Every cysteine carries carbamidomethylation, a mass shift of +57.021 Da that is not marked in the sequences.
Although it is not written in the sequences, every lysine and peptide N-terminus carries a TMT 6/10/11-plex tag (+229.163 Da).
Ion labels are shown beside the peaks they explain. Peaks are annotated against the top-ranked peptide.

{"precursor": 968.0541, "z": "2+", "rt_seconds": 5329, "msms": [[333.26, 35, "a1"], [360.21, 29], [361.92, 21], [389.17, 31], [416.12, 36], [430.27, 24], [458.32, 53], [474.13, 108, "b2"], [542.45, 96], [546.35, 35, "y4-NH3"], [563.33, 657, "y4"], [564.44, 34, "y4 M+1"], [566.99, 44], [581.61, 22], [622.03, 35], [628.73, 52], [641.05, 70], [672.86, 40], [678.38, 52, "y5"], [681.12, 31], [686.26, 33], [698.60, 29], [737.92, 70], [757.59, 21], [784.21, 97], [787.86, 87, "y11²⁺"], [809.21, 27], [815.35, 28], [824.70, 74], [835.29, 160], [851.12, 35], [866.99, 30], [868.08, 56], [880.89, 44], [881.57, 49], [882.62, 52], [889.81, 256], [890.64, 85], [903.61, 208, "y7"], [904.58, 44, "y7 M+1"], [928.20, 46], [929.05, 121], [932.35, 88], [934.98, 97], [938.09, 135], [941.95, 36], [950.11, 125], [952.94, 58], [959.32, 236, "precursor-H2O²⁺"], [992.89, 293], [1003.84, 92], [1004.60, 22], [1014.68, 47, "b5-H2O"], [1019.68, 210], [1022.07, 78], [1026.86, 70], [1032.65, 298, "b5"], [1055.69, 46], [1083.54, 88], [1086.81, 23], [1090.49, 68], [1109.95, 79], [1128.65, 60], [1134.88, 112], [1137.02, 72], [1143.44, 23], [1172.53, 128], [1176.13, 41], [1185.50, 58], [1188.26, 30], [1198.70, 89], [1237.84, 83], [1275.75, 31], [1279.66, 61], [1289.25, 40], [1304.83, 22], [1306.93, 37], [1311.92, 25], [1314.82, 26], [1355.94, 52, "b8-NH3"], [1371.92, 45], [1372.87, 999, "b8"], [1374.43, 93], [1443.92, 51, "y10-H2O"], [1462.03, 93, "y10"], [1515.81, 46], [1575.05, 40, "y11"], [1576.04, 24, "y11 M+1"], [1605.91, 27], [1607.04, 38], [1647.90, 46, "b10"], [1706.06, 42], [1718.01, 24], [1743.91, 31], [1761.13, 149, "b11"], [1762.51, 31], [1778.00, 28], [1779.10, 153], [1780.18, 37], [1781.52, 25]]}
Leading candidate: MLSNKPQDFQIR
Assignment confidence: 0.90
Lower-ranked matches: none
PTMs: only the fixed ones | Formula: C80[13C]8H145N21[15N]2O23S | Calculated monoisotopic mass: 1934.0813 Da | Precursor error: +6.4 ppm | Intensity explained: 39% | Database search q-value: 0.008

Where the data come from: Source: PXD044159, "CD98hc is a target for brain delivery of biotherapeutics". Organism(s): Homo sapiens. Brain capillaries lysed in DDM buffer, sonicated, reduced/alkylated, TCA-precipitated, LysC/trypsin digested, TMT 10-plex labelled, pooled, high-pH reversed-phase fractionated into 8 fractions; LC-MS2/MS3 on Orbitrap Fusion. Proteolysis: trypsin. Fragmentation by CID; spectra measured on Orbitrap Fusion. The fragment scans are low resolution (about ±0.5 m/z).